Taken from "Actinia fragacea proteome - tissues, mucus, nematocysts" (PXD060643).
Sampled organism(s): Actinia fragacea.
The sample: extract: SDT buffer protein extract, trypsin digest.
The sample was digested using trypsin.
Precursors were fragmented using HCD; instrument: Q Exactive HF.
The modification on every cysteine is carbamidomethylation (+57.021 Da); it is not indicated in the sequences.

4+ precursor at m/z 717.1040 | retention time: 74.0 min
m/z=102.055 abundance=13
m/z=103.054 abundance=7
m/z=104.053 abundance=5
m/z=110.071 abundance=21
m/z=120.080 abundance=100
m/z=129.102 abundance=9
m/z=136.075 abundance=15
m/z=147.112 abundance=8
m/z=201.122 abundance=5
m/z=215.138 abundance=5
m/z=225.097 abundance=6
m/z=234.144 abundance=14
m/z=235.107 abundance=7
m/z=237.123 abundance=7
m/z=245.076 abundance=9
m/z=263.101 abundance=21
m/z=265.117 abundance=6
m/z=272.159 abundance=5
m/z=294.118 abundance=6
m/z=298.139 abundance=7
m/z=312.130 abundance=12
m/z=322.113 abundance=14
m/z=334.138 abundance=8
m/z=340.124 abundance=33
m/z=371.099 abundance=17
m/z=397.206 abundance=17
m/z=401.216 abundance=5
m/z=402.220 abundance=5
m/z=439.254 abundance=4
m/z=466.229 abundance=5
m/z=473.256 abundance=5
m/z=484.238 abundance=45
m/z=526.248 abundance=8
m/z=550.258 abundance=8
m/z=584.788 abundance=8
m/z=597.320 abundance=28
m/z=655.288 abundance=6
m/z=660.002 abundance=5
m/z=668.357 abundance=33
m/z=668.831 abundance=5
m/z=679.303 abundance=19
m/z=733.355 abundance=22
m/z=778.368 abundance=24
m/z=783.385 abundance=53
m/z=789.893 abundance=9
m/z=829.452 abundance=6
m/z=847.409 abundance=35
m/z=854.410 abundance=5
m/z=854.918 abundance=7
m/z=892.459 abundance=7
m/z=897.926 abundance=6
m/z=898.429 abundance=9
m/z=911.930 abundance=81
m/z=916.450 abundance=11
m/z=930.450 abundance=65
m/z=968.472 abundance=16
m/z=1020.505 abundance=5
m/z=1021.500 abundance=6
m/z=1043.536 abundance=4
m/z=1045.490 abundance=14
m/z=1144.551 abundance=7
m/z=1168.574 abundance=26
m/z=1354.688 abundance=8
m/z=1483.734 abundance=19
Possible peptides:
- N(+0.98)SHPIEVPVGHPAEIDEIFDAISYSK, probability 98%
Theoretical neutral mass: 2864.3869 Da
Explained intensity: 82%
Backbone bonds with an ion: 18 of 25
Source protein: Aminopeptidase (LOC116307796, A0A6P8J852)
Protein positions: 413-438
Neutral mass: 2864.387 Da
Peak identities:
  102.055 E immonium
  110.071 H immonium
  120.080 F immonium
  129.102 y1-H2O
  136.075 Y immonium
  147.112 y1
  201.122 internal IS
  225.097 internal SH
  234.144 y2
  235.107 internal FD-CO
  245.076 internal DE
  263.101 internal FD
  272.159 internal AIS
  298.139 internal PAE
  312.130 a3
  322.113 b3-H2O
  334.138 internal FDA
  340.124 b3
  397.206 y3
  439.254 internal PIEV
  466.229 y4-H2O
  484.238 y4
  526.248 internal PAEID
  550.258 b5
  584.788 b11++
  597.320 y5
  655.288 internal PAEIDE
  668.357 y6
  668.831 b13++
  679.303 b6
  733.355 b14++
  778.368 b7
  783.385 y7
  789.893 b15++
  847.409 b16++
  911.930 b17++
  930.450 y8
  968.472 b18++
  1043.536 y9
  1168.574 b11